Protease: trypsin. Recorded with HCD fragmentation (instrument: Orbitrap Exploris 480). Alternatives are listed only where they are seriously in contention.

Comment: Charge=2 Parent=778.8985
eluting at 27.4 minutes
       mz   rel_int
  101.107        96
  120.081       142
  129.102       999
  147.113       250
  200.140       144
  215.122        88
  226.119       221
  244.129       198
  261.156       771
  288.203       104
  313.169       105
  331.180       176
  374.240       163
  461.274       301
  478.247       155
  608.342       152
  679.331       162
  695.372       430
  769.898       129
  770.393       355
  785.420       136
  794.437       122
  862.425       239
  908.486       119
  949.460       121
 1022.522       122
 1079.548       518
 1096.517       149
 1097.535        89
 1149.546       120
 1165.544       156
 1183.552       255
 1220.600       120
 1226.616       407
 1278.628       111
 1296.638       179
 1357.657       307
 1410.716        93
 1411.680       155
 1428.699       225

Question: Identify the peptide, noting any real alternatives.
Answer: KAMFGNNVSFSINK (confidence 99%)

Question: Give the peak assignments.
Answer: 129.102 (y1-H2O), 261.156 (y2), 1079.548 (y10), 695.372 (y6), 1226.616 (y11), 770.393 (prec-NH3++), 1357.657 (y12), 461.274 (y4), 1183.552 (b11), 147.113 (y1), 862.425 (b8), 1428.699 (y13), 244.129 (y2-NH3), 1296.638 (b12), 331.180 (b3), 374.240 (y3), 679.331 (y12++), 1165.544 (b11-H2O), 1411.680 (y13-NH3), 478.247 (b4), 608.342 (y5), 1096.517 (b10), 200.140 (b2), 120.081 (imm(F)), 769.898 (prec-H2O++), 1022.522 (y9), 794.437 (y7), 949.460 (b9), 908.486 (y8), 1278.628 (b12-H2O), 313.169 (b3-H2O), 101.107 (a1)